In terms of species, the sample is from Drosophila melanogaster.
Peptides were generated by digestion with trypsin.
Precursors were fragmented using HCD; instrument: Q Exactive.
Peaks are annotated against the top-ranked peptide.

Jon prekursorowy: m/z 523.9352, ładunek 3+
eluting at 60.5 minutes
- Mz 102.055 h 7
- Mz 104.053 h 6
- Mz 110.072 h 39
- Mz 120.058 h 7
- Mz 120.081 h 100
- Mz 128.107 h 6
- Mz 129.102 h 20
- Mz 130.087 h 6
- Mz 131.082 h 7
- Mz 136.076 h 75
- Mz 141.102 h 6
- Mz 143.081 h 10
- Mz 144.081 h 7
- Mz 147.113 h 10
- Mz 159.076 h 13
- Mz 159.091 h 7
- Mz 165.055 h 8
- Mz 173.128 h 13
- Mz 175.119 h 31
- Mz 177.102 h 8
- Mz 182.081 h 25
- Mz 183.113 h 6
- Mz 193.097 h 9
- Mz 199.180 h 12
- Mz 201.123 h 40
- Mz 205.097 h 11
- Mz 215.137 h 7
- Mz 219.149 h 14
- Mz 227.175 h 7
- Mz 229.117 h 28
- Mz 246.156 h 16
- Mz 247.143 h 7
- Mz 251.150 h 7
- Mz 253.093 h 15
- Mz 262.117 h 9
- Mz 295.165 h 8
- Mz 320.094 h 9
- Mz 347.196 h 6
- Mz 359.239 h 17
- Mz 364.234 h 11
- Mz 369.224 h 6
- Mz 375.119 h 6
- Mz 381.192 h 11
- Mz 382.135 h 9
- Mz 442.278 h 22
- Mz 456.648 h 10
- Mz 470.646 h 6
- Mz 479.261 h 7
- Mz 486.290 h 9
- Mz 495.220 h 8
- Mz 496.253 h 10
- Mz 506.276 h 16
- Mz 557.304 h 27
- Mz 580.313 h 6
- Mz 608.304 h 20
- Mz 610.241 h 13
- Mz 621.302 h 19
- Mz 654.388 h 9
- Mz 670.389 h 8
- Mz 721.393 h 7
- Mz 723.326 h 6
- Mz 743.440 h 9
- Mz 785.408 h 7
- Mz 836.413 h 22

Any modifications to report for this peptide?
Yes. Reportable: oxidation on M10.

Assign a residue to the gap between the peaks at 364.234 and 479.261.
They sit 115.027 apart, and that matches aspartate (D) (residue mass 115.027).

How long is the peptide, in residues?
Its length is 13 residues.

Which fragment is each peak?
{"110.072": "immonium H", "175.119": "y1", "557.304": "y5-CH4SO", "836.413": "b7", "442.278": "y4-CH4SO", "608.304": "b5", "621.302": "y5", "359.239": "y3", "246.156": "y2", "506.276": "y4", "199.180": "a2", "364.234": "b3", "382.135": "internal-HDE", "670.389": "y6-CH4SO", "495.220": "internal-LHDE", "479.261": "b4", "721.393": "b6", "227.175": "b2", "102.055": "immonium E", "104.053": "immonium M", "580.313": "a5"}

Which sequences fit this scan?
#1 ILHDEIDLDM(ox)LAR - 0.99

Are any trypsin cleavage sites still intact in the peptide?
Zero.

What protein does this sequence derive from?
ATP-dependent zinc metalloprotease YME1L (YME1L, F3YDF1), residues 488 to 500.

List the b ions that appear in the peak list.
b2, b3, b4, b5, b6 and b7.